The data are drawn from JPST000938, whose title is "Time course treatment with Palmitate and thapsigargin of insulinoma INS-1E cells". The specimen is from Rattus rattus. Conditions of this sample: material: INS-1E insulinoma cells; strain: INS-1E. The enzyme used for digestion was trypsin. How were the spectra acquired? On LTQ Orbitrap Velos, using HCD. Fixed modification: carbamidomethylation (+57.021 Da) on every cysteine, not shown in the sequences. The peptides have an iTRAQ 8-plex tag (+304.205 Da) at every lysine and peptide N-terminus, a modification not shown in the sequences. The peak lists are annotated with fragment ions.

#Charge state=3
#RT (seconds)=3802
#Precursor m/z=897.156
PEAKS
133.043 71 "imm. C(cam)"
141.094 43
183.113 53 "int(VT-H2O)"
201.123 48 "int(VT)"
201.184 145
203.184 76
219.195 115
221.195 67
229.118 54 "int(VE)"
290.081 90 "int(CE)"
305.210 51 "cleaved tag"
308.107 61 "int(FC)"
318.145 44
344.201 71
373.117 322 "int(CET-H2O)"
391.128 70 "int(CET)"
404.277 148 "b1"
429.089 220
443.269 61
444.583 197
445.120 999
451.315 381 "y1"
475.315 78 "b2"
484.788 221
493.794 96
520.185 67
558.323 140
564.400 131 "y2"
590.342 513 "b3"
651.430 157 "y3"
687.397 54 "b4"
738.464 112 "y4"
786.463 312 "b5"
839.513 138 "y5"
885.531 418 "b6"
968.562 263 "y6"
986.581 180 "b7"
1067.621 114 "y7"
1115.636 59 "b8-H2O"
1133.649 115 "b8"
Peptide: VADPVVTFCETVVETSSLK
How sure: very strong, 99%
PTMs: only the fixed ones
Monoisotopic mass: 2688.4505 Da
Matched intensity: 61%
Backbone bonds with an ion: 15 of 18
Neutral mass: 2688.446 Da